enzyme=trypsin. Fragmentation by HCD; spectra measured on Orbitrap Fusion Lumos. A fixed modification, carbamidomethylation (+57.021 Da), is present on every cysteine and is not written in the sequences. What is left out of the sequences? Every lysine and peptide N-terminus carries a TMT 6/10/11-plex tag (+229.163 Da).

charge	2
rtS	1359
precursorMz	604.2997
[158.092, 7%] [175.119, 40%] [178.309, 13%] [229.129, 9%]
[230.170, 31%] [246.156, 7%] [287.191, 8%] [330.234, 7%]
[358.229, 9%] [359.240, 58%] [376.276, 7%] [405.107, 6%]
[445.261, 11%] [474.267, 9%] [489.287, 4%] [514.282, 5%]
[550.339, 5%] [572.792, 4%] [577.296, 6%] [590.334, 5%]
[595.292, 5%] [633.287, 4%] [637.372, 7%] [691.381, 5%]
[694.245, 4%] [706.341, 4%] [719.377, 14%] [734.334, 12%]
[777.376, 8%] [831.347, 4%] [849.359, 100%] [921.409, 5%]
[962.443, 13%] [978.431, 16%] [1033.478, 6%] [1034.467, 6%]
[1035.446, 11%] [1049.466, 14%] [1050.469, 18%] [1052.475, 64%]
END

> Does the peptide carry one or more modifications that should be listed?
Negative.

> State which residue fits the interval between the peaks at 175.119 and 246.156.
The separation is 71.037, consistent with alanine (A) at residue mass 71.037.

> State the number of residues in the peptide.
The peptide is 9 residues long.

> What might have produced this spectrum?
GASCEDIAR - 0.99

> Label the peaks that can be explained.
175.12 = y1, 246.16 = y2, 359.24 = y3, 474.27 = y4, 921.41 = y8, 287.19 = b1, 358.23 = b2, 445.26 = b3, 734.33 = b5, 849.36 = b6, 962.44 = b7, 1033.48 = b8, 158.09 = y1-NH3, 229.13 = y2-NH3, 831.35 = b6-H2O, 330.23 = a2, 706.34 = a5, 595.29 = prec-H2O^2, 405.11 = internal CED, 230.17 = whole tag

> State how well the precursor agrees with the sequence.
Calc. m/z 604.3006, error -1.4 ppm.

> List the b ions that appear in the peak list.
b1, b2, b3, b5, b6, b7 and b8.

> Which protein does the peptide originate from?
Dihydrolipoyl dehydrogenase, mitochondrial (Dld, O08749), residues 474 to 482.

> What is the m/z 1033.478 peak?
m/z 1033.478, ion b8, the first 8 residues (GASCEDIA), charge 1+.